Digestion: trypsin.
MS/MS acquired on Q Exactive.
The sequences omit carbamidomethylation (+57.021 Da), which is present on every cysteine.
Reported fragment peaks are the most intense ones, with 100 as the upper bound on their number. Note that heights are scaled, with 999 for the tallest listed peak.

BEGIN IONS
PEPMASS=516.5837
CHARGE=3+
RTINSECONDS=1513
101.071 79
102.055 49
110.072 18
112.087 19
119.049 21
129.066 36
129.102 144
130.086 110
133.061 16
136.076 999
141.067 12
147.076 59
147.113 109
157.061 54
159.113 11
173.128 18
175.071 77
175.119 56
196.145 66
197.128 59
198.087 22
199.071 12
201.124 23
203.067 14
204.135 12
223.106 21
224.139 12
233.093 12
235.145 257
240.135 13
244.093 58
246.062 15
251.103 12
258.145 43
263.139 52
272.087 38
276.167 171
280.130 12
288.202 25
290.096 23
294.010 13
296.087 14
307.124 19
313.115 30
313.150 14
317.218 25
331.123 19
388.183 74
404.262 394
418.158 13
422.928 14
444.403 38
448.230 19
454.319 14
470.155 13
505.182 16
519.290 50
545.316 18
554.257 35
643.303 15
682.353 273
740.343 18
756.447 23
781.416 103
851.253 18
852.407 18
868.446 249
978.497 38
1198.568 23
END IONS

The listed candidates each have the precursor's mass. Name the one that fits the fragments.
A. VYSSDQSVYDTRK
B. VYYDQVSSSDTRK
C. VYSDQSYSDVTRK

Option: A; peptide: VYSSDQSVYDTRK. Compare the matched b and y ions: 9 for A, 5 for B and 6 for C.

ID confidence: 99%
Peak identities:
m/z 101.07: Imm-Q
m/z 112.09: Imm-R-NH3
m/z 129.10: y1-H2O
m/z 130.09: y1-NH3
m/z 136.08: Imm-Y
m/z 147.08: internal SS-CO
m/z 147.11: y1
m/z 157.06: internal SS-H2O
m/z 175.07: internal SS
m/z 203.07: internal SD
m/z 223.11: internal YS-CO
m/z 233.09: internal YS-H2O
m/z 235.15: a2
m/z 244.09: internal DQ
m/z 251.10: internal YS
m/z 263.14: b2
m/z 272.09: internal SSD-H2O
m/z 290.10: internal SSD
m/z 313.12: internal SDQ-H2O
m/z 331.12: internal SDQ
m/z 404.26: y3
m/z 418.16: internal SSDQ
m/z 519.29: y4
m/z 643.30: y11++
m/z 682.35: y5
m/z 781.42: y6
m/z 868.45: y7
m/z 978.50: y8-H2O
m/z 1198.57: y10